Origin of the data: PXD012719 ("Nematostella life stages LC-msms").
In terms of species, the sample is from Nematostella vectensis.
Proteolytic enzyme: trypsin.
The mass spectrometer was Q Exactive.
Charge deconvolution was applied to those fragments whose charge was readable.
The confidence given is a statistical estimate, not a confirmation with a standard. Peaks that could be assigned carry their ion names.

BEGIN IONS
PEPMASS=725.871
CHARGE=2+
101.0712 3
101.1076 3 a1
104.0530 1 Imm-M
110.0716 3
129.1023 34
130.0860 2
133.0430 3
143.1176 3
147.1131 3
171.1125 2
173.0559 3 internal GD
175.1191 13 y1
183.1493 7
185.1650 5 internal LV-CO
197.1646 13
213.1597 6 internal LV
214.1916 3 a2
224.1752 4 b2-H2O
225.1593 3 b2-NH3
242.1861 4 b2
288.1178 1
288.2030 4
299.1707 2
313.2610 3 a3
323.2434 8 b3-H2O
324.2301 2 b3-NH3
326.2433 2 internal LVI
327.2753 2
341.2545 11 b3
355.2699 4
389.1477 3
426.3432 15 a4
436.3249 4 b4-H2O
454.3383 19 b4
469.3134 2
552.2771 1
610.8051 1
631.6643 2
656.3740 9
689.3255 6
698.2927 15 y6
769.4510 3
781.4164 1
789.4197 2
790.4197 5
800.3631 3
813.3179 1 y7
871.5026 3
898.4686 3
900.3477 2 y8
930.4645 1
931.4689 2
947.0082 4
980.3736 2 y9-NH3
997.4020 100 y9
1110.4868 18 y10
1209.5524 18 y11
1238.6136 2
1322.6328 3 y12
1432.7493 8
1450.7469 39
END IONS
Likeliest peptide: KLVIPSDMGYGDR
ID confidence: near certain
Modifications: none
Formula: C63H103N17O20S
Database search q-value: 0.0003
Protein match: peptidylprolyl isomerase (NEMVEDRAFT_v1g28706, A7S7R3)
Species: Nematostella vectensis